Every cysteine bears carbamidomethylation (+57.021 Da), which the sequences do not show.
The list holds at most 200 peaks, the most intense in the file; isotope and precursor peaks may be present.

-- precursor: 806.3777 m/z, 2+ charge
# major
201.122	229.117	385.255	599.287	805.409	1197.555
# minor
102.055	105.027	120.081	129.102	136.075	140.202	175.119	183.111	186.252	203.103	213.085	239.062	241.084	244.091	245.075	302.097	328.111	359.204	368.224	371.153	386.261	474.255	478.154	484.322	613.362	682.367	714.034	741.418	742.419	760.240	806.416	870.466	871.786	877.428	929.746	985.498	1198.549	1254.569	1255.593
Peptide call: LDEGPDDEQEVPLR (0.99)
Mods: none
Calculated mass: 1610.7424 Da
Mass error: -1.0 ppm
Share of listed intensity explained: 64%
Bond coverage: 10 of 13
Peak assignments:
175.12 y1
385.26 y3
484.32 y4
613.36 y5
741.42 y6
870.47 y7
985.50 y8
1197.56 y10
599.29 y10^2
1254.57 y11
229.12 b2
368.22 y3-NH3
201.12 a2
213.09 internal PD
245.08 internal DE
302.10 internal DEG
328.11 internal PDD
102.06 imm E
386.26 y3 iso1
742.42 y6 iso1
1198.55 y10 iso1

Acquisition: Origin (species): Homo sapiens. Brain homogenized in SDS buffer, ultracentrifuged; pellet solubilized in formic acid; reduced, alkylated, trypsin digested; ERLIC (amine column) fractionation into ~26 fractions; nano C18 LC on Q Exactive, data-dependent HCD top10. Sample details: run type: fraction series; material: post-mortem brain tissue; clinical group: dementia; fraction: ERLIC fraction 19. The experiment used HCD for fragmentation.